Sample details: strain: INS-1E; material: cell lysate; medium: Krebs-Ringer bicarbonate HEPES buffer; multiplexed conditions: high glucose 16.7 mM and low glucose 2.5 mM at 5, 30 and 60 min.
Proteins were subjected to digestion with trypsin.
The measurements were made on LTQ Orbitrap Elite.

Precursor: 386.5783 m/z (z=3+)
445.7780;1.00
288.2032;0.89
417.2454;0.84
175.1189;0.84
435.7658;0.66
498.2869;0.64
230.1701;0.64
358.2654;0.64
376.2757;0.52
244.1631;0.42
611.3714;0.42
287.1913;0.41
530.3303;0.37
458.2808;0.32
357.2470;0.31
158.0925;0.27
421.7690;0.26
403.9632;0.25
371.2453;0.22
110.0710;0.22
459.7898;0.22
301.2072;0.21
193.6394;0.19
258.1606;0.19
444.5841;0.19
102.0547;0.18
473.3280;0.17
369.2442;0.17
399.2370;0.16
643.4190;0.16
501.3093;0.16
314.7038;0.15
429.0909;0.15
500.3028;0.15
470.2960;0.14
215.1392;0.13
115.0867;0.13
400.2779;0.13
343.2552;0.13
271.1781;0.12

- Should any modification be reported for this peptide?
  Yes. On the peptide: a TMT 6/10/11-plex tag on the N-terminus.

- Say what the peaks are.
  y1 175.1189, y2 288.2032, y3 417.2454, y4 530.3303, y5 643.4190, b1 2+ 193.6394, b2 2+ 258.1606, b3 2+ 314.7038, b4 2+ 371.2453, b5 2+ 435.7658, y1-NH3 158.0925, y2-NH3 271.1781, y3-H2O 399.2370, b2-NH3 498.2869, b3-NH3 611.3714, imm E 102.0547, tag ion 230.1701

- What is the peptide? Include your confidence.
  {"[TMT6plex]-RELIELR": "99%"}

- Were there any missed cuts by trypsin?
  It contains 1, located after R1.

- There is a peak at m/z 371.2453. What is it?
  It is b4 2+ at m/z 371.2453: the first 4 residues (RELI), charge 2+.